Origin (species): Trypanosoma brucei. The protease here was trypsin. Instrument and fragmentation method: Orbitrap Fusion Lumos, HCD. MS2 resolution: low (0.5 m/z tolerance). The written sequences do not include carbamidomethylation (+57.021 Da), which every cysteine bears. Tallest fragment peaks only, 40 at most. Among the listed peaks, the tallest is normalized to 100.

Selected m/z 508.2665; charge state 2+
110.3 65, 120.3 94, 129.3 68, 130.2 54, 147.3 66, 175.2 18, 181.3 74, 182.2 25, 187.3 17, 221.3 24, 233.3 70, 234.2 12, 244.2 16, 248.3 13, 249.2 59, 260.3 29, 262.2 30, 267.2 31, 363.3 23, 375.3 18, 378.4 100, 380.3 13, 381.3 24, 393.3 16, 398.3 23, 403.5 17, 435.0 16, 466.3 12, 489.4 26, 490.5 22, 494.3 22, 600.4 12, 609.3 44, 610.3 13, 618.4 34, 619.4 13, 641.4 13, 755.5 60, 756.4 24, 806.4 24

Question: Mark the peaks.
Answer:
147.3: y1
262.2: y2
375.3: y3
489.4: y4
618.4: y5
755.5: y6
378.4: y6^2
435.0: y7^2
398.3: b3
641.4: b5
600.4: y5-H2O
380.3: b3-H2O
233.3: a2
244.2: y2-H2O or b2-NH3
110.3: imm. H
619.4: y5+i
756.4: y6+i

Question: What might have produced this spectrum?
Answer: FIHENLDK (prob. 0.99)

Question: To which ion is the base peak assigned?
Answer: mz=378.4; ion=y6^2; description=the last 6 residues (HENLDK), charge 2+

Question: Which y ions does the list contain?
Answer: y1, y2, y3, y4, y5, y6 and y7.

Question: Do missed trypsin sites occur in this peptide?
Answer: There are none.

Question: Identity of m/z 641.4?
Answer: m/z 641.4 is b5: the first 5 residues (FIHEN), charge 1+.